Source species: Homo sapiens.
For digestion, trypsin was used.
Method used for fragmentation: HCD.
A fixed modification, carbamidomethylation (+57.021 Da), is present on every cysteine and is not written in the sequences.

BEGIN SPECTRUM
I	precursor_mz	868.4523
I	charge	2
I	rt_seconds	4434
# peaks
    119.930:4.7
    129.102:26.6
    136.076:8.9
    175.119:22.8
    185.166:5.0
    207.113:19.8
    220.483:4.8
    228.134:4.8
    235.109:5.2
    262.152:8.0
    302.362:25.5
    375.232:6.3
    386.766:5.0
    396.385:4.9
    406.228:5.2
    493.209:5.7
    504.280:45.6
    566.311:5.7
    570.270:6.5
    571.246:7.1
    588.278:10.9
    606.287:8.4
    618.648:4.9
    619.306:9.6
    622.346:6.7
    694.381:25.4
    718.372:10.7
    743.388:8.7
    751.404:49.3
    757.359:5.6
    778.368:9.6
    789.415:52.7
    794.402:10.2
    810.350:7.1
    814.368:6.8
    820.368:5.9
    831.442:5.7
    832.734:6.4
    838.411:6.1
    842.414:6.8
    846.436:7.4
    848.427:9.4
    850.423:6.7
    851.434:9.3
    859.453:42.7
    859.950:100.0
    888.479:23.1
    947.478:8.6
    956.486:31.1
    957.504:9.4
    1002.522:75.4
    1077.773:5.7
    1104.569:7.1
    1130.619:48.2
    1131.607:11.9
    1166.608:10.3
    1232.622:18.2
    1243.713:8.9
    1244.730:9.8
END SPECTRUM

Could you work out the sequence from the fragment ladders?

Converting the precursor at m/z 868.4523 (2+) to neutral mass gives 1734.890 Da.

Take water plus a proton (19.018) as the start and read the y series from the C-terminus:
y1 175.119: +156.101 = R
y2 262.152: +87.033 = S
y3 375.232: +113.080 = L/I
y4 504.280: +129.048 = E
y5 619.306: +115.026 = D
y6 718.372: +99.066 = V
y7 789.415: +71.043 = A
y8 888.479: +99.064 = V
y9 1002.522: +114.043 = N
y10 1130.619: +128.097 = K
y11 1243.713: +113.094 = L/I
From the final y ion to the whole peptide (MH+): 492.18 = an unresolved gap

b ladder (N-terminus first), start = proton (1.007):
b2 235.109: +234.102 = a gap (could be A + Y, or F + S, or H + P, in either order)
b? 493.209: +258.100 = tentatively E + E
b? 606.287: +113.078 = L/I
b? 848.427: +242.140 = a gap (could be E + L/I, or K + N, in either order)
b? 947.478: +99.051 = V
b? 1232.622: +285.144 = a gap (could be E + R, or V + W, in either order)

The steps fix <234.102><258.100>LKNVAVDELSR, where a mass stands for residues that they leave open. I and L are not distinguished.

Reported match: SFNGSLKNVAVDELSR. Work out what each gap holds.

SF accounts for the 234.102 gap (calc. 234.100).
NGS accounts for the 258.100 gap (calc. 258.096).
The whole peptide comes to 1734.890 Da, against 1734.890 measured.

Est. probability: 0.99
Assigned peaks: 859.950 = precursor-NH3++, 1002.522 = y9, 789.415 = y7, 751.404 = y14++, 1130.619 = y10, 504.280 = y4, 859.453 = precursor-H2O++, 694.381 = y13++, 888.479 = y8, 175.119 = y1, 207.113 = a2, 1232.622 = b12, 588.278 = b6-H2O, 718.372 = y6, 619.306 = y5, 848.427 = b8, 1243.713 = y11, 947.478 = b9, 606.287 = b6, 262.152 = y2, 622.346 = y11++, 375.232 = y3, 493.209 = b5, 235.109 = b2